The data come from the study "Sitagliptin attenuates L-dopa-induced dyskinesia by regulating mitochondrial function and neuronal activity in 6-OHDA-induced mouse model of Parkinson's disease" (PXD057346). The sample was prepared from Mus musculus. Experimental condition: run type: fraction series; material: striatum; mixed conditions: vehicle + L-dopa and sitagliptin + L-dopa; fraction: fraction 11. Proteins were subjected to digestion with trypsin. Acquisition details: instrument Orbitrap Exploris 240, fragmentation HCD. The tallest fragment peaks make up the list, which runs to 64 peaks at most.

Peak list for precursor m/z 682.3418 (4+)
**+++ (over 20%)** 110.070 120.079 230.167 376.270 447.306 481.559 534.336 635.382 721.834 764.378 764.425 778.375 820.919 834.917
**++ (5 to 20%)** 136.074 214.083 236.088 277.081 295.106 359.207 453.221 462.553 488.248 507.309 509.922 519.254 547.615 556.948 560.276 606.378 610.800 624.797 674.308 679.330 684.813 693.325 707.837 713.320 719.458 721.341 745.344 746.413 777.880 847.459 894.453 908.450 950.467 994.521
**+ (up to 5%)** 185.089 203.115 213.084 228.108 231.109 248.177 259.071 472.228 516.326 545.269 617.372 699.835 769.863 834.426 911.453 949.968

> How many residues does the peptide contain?
20 residues long.

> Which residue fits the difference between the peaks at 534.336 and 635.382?
Subtraction gives 101.046, which matches the residue mass of threonine (T) (101.048).

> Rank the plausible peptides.
1. [+229.1629]-EEGEAFAREHGLIFM[+15.9949]ETSAK[+229.1629] (confidence 99%)

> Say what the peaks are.
778.375 (b12^2+), 721.834 (b11^2+), 534.336 (y3), 481.559 (b11^3+), 834.917 (b13^2+), 635.382 (y4), 447.306 (y2), 120.079 (imm(F)), 376.270 (y1), 110.070 (imm(H)), 230.167 (whole tag), 764.425 (y5), 624.797 (b9^2+), 462.553 (b10^3+), 908.450 (b14^2+), 519.254 (b12^3+), 693.325 (b10^2+), 674.308 (b4), 746.413 (y5-18), 745.344 (b5), 847.459 (y6-64), 713.320 (b11-17^2+), 560.276 (b8^2+), 277.081 (internal-M[+15.9949]E), 488.248 (b2), 556.948 (b13^3+), 994.521 (y7-64), 295.106 (internal-FM[+15.9949]), 359.207 (b1), 684.813 (b10-17^2+), 911.453 (y6), 769.863 (b12-17^2+), 617.372 (y4-18), 516.326 (y3-18), 545.269 (b3), 259.071 (internal-M[+15.9949]E-18)

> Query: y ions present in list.
y1, y2, y3, y4, y5 and y6.